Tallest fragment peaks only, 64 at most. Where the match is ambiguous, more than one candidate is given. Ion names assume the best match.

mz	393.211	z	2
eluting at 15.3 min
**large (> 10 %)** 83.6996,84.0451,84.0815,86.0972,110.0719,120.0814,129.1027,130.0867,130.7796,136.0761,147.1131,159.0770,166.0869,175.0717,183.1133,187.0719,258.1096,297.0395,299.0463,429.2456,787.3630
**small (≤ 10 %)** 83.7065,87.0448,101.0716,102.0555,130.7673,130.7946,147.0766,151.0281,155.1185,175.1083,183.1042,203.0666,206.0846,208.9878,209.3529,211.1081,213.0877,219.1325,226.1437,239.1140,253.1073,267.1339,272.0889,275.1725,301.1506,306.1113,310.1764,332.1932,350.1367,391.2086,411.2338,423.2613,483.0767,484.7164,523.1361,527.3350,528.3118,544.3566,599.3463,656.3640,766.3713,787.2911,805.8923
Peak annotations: 147.1131 -> y(1) +K | 275.1725 -> y(3) +AG | 332.1932 -> y(4) +G | 429.2456 -> y(5) +P | 528.3118 -> y(6) +V | 599.3463 -> y(7) +A | 187.0719 -> b(2) +DA | 258.1096 -> b(3) +A | 129.1027 -> y(1)-18 | 130.0867 -> y(1)-17 | 159.0770 -> a(2) | 84.0815 -> imm K-17
Peptide matches:
  DAAVPGAGK: 99%
Mods: none | Molecular formula: C33H56N10O12 | Bond coverage: 6 of 8 | Protein match: Phostensin (PPP1R18, Q6NYC8) | Residues: 495-503 | Taxon: Homo sapiens | Precursor neutral mass: 784.407 Da | Stretches of unproven order: D1-A2, A7-G8

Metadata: The specimen is from Homo sapiens. The sample: material: leukemic blasts; clinical group: acute myeloid leukemia; extract: MHC class I peptides. The spectra come from peptides that were not subjected to protease digestion. MS used: Q Exactive HF.